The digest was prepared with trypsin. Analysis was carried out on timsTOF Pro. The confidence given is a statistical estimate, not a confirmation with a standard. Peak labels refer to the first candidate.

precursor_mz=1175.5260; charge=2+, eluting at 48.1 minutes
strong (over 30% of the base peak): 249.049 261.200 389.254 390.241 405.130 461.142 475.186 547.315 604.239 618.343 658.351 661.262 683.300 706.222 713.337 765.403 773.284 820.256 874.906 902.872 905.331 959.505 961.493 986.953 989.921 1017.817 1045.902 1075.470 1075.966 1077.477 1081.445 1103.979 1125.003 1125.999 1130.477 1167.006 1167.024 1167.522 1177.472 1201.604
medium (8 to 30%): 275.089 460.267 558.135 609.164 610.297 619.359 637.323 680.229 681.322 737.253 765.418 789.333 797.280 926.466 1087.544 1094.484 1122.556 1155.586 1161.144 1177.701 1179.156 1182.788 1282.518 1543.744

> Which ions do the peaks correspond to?
* 547.315 = y5
* 618.343 = y6
* 765.418 = y7
* 959.505 = y9
* 1087.544 = y10
* 1201.604 = y11
* 1075.470 = y19++
* 1125.003 = y20++
* 604.239 = b5
* 661.262 = b6
* 905.331 = b8
* 1543.744 = y14-NH3
* 986.953 = y18-NH3++
* 773.284 = b7-NH3
* 1167.006 = p-NH3++
* 461.142 = internal C(+57.02)NEG
* 1075.966 = y19++ isotope

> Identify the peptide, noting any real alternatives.
TVC(+57.02)NEGEDMINQGHFASAEIK
Match probability: 0.99

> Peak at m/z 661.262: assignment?
m/z: 661.262 | Ion: b6 | Description: the first 6 residues (TVCNEG), charge 1+

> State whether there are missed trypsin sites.
No.

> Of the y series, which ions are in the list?
y5, y6, y7, y9, y10, y11, y19 and y20.

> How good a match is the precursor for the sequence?
The calculated m/z is 1175.5255, so the error is +0.4 ppm.